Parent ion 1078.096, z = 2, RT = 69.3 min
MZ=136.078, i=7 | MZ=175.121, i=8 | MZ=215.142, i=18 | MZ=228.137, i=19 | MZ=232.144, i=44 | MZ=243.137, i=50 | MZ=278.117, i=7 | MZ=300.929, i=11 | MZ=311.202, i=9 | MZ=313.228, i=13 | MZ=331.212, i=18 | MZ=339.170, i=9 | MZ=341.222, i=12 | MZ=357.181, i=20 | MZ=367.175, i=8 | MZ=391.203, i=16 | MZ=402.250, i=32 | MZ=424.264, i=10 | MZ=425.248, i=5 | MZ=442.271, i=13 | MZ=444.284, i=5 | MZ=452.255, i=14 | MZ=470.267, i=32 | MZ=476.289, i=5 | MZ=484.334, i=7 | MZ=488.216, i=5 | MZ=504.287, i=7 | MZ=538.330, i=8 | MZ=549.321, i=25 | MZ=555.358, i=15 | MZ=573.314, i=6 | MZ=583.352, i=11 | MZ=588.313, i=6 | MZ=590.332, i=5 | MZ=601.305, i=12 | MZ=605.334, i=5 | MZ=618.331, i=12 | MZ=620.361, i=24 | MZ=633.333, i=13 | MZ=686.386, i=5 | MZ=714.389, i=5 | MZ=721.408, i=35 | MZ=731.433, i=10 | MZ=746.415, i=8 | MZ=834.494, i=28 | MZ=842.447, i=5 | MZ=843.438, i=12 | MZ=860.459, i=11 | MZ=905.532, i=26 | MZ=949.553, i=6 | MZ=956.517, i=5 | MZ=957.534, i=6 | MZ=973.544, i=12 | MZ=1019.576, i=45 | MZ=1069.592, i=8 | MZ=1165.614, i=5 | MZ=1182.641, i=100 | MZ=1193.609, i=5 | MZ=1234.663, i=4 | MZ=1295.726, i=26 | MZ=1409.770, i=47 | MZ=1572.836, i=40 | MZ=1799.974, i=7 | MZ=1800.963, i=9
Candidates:
1) IEIGGLYNIYNALTAFAVGR - firm
Mods: none
Bonds covered: 17 of 19
Order not fixed by the main ion series: I1-E2
Ion assignments:
136.078	imm(Y)
175.121	y1
215.142	a2
228.137	int(NI)
232.144	y2
243.137	b2
278.117	int(YN)
331.212	y3
341.222	int(IGGL)
357.181	int(EIGG)
391.203	int(LYN)
402.250	y4
442.271	a5
452.255	b5-H2O
470.267	b5
504.287	int(LYNI)
549.321	y5
555.358	a6
583.352	b6
620.361	y6
721.408	y7
746.415	b7
834.494	y8
842.447	b8-H2O
843.438	b8-NH3
860.459	b8
905.532	y9
956.517	b9-NH3
973.544	b9
1019.576	y10
1165.614	y11-NH3
1182.641	y11
1295.726	y12
1409.770	y13
1572.836	y14
1799.974	y17
1800.963	y17 isotope

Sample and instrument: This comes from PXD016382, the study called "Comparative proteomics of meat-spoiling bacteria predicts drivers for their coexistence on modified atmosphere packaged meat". Sample conditions: material: bacterial cells; medium: meat simulation medium; time: exponential growth phase. The proteins underwent trypsin digestion. The measurements used Q Exactive HF-X as the mass spectrometer and HCD for fragmentation.